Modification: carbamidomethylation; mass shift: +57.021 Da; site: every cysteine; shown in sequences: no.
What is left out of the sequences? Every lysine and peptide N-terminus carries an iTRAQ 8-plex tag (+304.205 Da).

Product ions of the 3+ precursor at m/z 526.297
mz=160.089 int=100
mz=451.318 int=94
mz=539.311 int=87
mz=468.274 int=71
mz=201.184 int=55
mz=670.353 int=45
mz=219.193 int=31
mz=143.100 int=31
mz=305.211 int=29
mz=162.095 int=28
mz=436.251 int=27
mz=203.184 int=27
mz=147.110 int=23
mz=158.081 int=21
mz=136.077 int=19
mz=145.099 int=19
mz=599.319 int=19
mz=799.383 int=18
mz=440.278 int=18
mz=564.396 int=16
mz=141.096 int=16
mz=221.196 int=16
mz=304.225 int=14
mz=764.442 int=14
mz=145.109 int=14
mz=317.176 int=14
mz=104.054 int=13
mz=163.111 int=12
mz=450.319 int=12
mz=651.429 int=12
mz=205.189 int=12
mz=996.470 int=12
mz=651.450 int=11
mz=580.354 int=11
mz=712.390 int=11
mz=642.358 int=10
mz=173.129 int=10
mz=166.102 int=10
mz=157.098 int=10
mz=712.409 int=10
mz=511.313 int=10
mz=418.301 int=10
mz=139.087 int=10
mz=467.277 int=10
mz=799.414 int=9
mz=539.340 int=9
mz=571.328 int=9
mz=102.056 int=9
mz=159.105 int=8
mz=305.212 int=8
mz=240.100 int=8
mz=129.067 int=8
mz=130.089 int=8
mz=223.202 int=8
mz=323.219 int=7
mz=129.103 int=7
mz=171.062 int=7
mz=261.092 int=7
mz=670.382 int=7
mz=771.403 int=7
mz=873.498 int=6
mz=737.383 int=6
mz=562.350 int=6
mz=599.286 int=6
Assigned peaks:
imm. E: 102.06
imm. M: 104.05
imm. Y: 136.08
whole tag: 305.21
b1: 436.25
y1: 451.32
y2-H2O: 562.35
y7++: 571.33
y2: 580.35
b2: 599.32
b3: 712.41
y4: 764.44
Matches: {"MYLTPSEK": 0.99}
Elemental formula: C57[13C]14H117N15[15N]2O20S
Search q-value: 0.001
Precursor neutral mass: 1575.869 Da
Order not fixed by the main ion series: P5-S6

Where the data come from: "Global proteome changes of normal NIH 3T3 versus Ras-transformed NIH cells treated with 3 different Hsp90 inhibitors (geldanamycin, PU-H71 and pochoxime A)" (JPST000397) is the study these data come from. The sample derives from Mus musculus. Sample conditions: material: cultured fibroblast cells; time: 24 h treatment; medium: DMEM with 10% fetal bovine serum; mixed in run: normal NIH-3T3 and Ras-transformed NIH-3T3 cells treated with vehicle (DMSO), geldanamycin, PU-H71 or pochoxime A. The peptides result from digestion with trypsin. Which instrument? TripleTOF 5600.